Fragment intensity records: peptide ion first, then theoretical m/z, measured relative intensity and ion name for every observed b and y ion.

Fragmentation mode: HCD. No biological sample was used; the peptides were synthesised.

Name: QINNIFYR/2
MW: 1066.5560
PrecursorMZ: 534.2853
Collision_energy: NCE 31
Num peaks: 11
175.119 41 y1
242.150 10 b2
338.182 39 y2
356.193 5 b3
470.236 3 b4
485.251 72 y3
583.320 1 b5
598.335 30 y4
712.378 35 y5
826.421 100 y6
939.505 6 y7

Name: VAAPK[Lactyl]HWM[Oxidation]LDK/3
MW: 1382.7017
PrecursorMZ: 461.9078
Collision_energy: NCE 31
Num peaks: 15
147.113 22 y1
171.113 54 b2
242.150 4 b3
262.140 11 y2
375.224 6 y3
423.202 1 y6++
522.259 5 y4
523.260 6 y7++
571.787 100 y8++
607.305 35 y9++
642.824 14 y10++
708.339 7 y5
845.397 16 y6
1045.514 7 y7
1142.566 10 y8

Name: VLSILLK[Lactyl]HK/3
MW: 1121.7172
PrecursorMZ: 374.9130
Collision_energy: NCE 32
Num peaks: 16
147.113 18 y1
213.160 16 b2
242.648 2 y3++
284.172 36 y2
299.190 1 y4++
300.192 3 b3
355.732 33 y5++
412.274 9 y6++
413.276 5 b4
455.790 48 y7++
484.288 28 y3
512.332 23 y8++
597.372 50 y4
710.456 100 y5
823.540 21 y6
910.572 10 y7

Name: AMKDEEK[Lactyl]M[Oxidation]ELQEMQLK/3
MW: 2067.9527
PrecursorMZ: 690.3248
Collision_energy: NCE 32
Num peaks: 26
147.113 83 y1
203.085 28 b2
260.197 32 y2
388.255 27 y3
388.702 22 y6++
445.244 1 y7++
446.207 8 b4
452.708 4 b7++
526.225 14 b8++
575.249 13 b5
583.283 2 y9++
590.747 29 b9++
648.339 93 y5
683.341 20 y10++
704.292 36 b6
775.839 6 b12++
776.397 100 y6
869.897 1 y13++
889.481 58 y7
904.408 28 b7
933.945 5 y14++
1018.524 25 y8
1051.443 5 b8
1165.559 13 y9
1180.486 33 b9
1365.675 1 y10

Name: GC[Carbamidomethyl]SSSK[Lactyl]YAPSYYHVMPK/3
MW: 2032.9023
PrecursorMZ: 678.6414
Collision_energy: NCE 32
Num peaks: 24
147.113 38 y1
244.166 67 y2
305.091 3 b3
375.206 50 y3
387.702 5 y6++
392.123 2 b4
469.234 9 y7++
474.274 10 y4
505.716 3 b9++
512.750 3 y8++
561.276 57 y9++
596.795 18 y10++
611.333 11 y5
774.397 17 y6
778.384 15 y12++
780.825 2 b13++
821.900 6 y13++
908.932 5 y15++
937.460 12 y7
1024.492 13 y8
1121.545 100 y9
1192.582 34 y10
1355.645 25 y11
1555.761 1 y12